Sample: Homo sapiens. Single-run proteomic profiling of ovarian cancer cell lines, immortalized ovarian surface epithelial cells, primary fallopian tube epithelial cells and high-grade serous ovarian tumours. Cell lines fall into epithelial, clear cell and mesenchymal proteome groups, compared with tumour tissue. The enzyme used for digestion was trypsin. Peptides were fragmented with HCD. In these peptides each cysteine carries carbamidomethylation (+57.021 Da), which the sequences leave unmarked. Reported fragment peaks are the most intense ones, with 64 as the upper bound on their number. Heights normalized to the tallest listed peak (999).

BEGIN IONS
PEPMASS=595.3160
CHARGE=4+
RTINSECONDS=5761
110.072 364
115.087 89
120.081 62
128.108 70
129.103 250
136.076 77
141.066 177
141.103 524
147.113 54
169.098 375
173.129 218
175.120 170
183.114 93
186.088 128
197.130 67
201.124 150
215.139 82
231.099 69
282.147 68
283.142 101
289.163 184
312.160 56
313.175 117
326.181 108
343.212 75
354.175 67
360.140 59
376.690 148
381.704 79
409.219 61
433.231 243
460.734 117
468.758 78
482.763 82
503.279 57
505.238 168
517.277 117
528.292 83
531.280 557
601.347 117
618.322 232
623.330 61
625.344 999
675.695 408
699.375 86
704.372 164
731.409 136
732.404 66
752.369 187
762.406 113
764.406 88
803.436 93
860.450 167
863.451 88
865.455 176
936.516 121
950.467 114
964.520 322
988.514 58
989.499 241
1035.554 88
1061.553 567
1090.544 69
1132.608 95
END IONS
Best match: GGAPAPSRGPQELVPTTHPGQPAR, high
Modified residues: none; Monoisotopic mass: 2377.2251 Da; Bond coverage: 12 of 23; From protein: Disintegrin and metalloproteinase domain-containing protein 8 (ADAM8, P78325); Position in protein: 714-737; Stretches of unproven order: S7-V14, P15-T16, G20-Q21, P22-A23
Ions assigned: [(110.072, "H immonium"), (141.103, "int AP-CO"), (169.098, "int AP"), (175.120, "y(1)"), (186.088, "b(3)"), (197.130, "int VP"), (283.142, "b(4)"), (313.175, "y(6)++"), (326.181, "y(3)-NH3"), (343.212, "y(3)"), (354.175, "b(5)"), (381.704, "y(7)++"), (528.292, "y(5)"), (531.280, "y(10)++"), (623.330, "int PSRGPQ"), (625.344, "y(6)"), (675.695, "y(19)+++"), (699.375, "y(20)+++"), (762.406, "y(7)"), (863.451, "y(8)"), (964.520, "y(18)++"), (1061.553, "y(10)"), (1132.608, "y(22)++")]